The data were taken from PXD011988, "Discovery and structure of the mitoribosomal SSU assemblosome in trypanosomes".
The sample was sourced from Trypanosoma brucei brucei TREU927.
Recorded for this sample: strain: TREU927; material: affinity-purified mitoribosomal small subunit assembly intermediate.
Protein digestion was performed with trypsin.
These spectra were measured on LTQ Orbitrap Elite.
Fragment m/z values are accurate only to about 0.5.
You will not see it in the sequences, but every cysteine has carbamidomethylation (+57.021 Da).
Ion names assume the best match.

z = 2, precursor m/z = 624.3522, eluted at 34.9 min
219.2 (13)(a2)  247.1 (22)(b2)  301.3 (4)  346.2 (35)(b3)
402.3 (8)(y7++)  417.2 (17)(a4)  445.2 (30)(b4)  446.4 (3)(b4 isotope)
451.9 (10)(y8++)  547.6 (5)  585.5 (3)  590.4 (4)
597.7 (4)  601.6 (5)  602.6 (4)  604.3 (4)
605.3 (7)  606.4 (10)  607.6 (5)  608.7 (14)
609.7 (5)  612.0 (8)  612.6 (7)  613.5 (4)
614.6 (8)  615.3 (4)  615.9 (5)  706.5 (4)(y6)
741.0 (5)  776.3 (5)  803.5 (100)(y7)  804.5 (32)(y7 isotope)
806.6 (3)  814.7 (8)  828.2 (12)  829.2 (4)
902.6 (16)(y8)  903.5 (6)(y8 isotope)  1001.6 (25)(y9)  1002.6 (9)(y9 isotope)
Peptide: FVVVPSTIETR (prob. 0.90)
Mods: none
Elemental formula: C57H94N14O17
Calculated monoisotopic mass: 1246.6921 Da
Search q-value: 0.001
Protein's organism: Trypanosoma brucei
Neutral mass: 1246.690 Da
Residues the ladder does not order: F1-V2, S6-R11